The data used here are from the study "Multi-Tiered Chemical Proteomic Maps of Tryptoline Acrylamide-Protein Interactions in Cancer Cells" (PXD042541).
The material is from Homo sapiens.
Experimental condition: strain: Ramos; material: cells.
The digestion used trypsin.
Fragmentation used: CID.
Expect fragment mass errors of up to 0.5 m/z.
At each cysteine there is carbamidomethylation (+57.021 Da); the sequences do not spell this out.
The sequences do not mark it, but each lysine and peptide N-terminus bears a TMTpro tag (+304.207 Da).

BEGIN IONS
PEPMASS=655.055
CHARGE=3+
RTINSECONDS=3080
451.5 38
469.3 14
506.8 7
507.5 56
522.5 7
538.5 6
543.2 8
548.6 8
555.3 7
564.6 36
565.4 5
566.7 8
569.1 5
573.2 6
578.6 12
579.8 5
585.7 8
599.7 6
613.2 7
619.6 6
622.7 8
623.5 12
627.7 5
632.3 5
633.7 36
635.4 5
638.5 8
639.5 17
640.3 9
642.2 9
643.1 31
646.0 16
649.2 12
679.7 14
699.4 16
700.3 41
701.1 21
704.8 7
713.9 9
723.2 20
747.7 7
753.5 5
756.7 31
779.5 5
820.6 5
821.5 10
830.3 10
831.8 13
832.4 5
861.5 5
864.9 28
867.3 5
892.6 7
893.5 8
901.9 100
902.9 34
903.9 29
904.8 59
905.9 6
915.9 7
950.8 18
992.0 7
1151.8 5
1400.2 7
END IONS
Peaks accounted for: 451.5 y1, 564.6 y2, 679.7 y3, 950.8 y6, 507.5 b6++, 543.2 b7++, 578.6 b8++, 643.1 b9++, 700.3 b10++, 756.7 b11++, 639.5 b3-H2O, 649.2 p-H2O+++, 565.4 y2 isotope, 640.3 b3-H2O isotope
Proposed sequence: VRPLQDAAEDLK
Certainty: 95%
Other possibilities: none
Modifications: only the fixed ones; Calculated mass: 1962.1395 Da; Matched intensity: 34%; From protein: E3 ubiquitin-protein ligase TRIM11 (TRIM11, Q96F44); Location: 125-136; Organism: Homo sapiens; Measured neutral mass: 1962.143 Da; Order taken from the database: V1-D6